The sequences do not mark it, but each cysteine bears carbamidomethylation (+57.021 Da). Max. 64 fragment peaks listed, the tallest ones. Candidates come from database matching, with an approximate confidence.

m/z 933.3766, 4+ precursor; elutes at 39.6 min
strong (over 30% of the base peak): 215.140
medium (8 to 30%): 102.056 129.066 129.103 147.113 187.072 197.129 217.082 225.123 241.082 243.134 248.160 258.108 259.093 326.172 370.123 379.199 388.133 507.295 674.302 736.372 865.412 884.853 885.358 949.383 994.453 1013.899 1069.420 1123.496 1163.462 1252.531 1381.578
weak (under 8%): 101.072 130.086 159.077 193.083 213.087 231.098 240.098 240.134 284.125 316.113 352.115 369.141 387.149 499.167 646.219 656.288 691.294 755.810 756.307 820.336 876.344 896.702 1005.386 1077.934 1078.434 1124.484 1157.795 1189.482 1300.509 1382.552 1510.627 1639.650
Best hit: EITDGEEKTEGEEEQEEEEEEEEEEGGDKMTK
Estimated probability: 99%
Lower-ranked matches: none
Modifications: none | Calculated monoisotopic mass: 3729.4854 Da | Precursor error: -2.2 ppm | Backbone bonds with an ion: 17 of 31 | Protein: Protein canopy homolog 4 (CNPY4, Q8N129) | Residues: 205-236 | Organism: Homo sapiens | Residues the ladder does not order: E1-I2, T3-E14, G26-D28
Fragment annotation: 215.140 = a2, 102.056 = a1, 259.093 = int EE, 241.082 = int EE-H2O, 736.372 = y7, 129.103 = y1-H2O, 243.134 = b2, 949.383 = y16^2+, 326.172 = b3-H2O, 370.123 = int EEE-H2O, 1013.899 = y17^2+, 865.412 = y8, 187.072 = int GE, 217.082 = int TD, 885.358 = y15^2+ M+1, 507.295 = y4, 994.453 = y9, 225.123 = b2-H2O, 1069.420 = y18-NH3^2+, 388.133 = int EEE, 147.113 = y1, 258.108 = int EQ, 1252.531 = y11, 1123.496 = y10, 1381.578 = y12, 379.199 = y3, 248.160 = y2, 1163.462 = y30^3+, 884.853 = y15^2+, 1078.434 = y18^2+ M+1, 756.307 = b7-H2O, 231.098 = int TE, 130.086 = y1-NH3, 369.141 = int EEQ-H2O, 213.087 = int TE-H2O, 240.098 = int EQ-H2O, 101.072 = Imm-Q, 1639.650 = y14, 1005.386 = y17-NH3^2+, 1510.627 = y13, 820.336 = y14^2+, 1077.934 = y18^2+, 316.113 = int GEE, 159.077 = int GE-CO, 755.810 = y13^2+, 691.294 = y12^2+, 387.149 = int EEQ, 876.344 = y15-NH3^2+

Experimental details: The biological source of the sample is Homo sapiens. The sample: material: kidney tissue; method: LC-MS/MS, Q Exactive HF. enzyme=trypsin. Note that fragmentation was by HCD.